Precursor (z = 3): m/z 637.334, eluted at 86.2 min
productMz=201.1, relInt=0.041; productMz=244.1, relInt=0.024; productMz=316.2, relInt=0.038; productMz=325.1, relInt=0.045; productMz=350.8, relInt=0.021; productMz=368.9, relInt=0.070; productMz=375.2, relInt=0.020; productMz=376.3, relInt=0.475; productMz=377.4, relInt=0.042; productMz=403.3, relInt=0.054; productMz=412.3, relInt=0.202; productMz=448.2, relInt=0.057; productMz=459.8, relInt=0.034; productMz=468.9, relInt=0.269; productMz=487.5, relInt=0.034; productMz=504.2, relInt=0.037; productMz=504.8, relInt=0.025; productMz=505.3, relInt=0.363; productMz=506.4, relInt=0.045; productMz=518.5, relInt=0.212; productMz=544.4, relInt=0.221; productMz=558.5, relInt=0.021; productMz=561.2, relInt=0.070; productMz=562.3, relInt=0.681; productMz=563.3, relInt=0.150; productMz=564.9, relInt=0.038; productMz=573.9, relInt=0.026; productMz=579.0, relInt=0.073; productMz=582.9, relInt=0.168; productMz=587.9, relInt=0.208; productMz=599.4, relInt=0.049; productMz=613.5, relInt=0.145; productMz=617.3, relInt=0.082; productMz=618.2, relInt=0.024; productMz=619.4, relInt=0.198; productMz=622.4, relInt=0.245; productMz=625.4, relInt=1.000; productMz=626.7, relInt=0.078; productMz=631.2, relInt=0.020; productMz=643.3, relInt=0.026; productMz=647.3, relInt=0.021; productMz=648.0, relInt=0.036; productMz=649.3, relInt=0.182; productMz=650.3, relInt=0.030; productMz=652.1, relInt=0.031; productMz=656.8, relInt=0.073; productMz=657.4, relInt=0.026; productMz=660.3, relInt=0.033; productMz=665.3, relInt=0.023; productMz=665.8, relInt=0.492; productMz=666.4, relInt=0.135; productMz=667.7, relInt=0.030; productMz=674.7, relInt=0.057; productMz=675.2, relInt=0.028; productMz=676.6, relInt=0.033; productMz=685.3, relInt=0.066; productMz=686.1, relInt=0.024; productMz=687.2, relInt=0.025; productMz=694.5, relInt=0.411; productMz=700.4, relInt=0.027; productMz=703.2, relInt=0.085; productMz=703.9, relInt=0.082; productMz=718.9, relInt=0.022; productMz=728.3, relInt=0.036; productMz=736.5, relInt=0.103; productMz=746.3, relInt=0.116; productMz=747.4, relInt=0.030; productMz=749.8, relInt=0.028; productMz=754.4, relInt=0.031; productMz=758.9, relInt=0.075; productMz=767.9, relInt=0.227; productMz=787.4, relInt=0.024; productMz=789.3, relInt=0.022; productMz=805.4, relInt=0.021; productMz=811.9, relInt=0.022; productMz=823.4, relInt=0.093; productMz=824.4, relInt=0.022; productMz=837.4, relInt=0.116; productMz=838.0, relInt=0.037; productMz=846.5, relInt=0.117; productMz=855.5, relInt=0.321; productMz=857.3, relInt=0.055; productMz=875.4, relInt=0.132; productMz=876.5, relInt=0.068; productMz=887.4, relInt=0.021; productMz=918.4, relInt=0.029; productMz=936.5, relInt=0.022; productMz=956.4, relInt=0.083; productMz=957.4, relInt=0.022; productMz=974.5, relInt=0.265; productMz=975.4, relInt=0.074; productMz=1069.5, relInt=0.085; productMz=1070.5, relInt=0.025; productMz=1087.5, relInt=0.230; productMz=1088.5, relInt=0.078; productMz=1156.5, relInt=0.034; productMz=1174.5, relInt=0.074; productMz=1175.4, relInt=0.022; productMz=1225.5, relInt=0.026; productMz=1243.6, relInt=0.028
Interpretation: SLSDTLEEVLSSSGEK(tmt), 99%
Modifications: a TMT 6/10/11-plex tag on K16 | Intensity explained: 68% | Source protein: Uncharacterized protein YqjD (yqjD, P64583) | Position in protein: 16-31 | Neutral mass: 1908.980 Da | Stretches of unproven order: S1-L2
Peak annotations: y1 at 376.3, y2 at 505.3, y3 at 562.3, y4 at 649.3, y5 at 736.5, y6 at 823.4, y6++ at 412.3, y7 at 936.5, y7++ at 468.9, y8++ at 518.5, y9++ at 582.9, y12++ at 754.4, y13++ at 811.9, y14++ at 855.5, b2 at 201.1, b4 at 403.3, b5 at 504.2, b6 at 617.3, b7 at 746.3, b8 at 875.4, b9 at 974.5, b10 at 1087.5, b10++ at 544.4, b11 at 1174.5, b11++ at 587.9, b14++ at 703.2, b15++ at 767.9, y6-H2O at 805.4, y14-H2O++ at 846.5, b7-H2O at 728.3, b9-H2O at 956.4, b10-H2O at 1069.5, b12-H2O at 1243.6, b12-H2O++ at 622.4, b13-H2O++ at 665.8, b14-H2O++ at 694.5, y1 isotope at 377.4, y2 isotope at 506.4, y3 isotope at 563.3, b6 isotope at 618.2, y4 isotope at 650.3, b7 isotope at 747.4, y6 isotope at 824.4, b8 isotope at 876.5, b9-H2O isotope at 957.4, b9 isotope at 975.4, b10-H2O isotope at 1070.5, b10 isotope at 1088.5, b11 isotope at 1175.4

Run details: Taxon: Escherichia coli. Recorded for this sample: strain: DH5-alpha; material: cell lysate digest; medium: LB broth. The proteins were cleaved with trypsin. MS2 spectra: CID, acquired on Orbitrap Fusion. Low-resolution MS/MS; allow 0.5 m/z on fragment masses.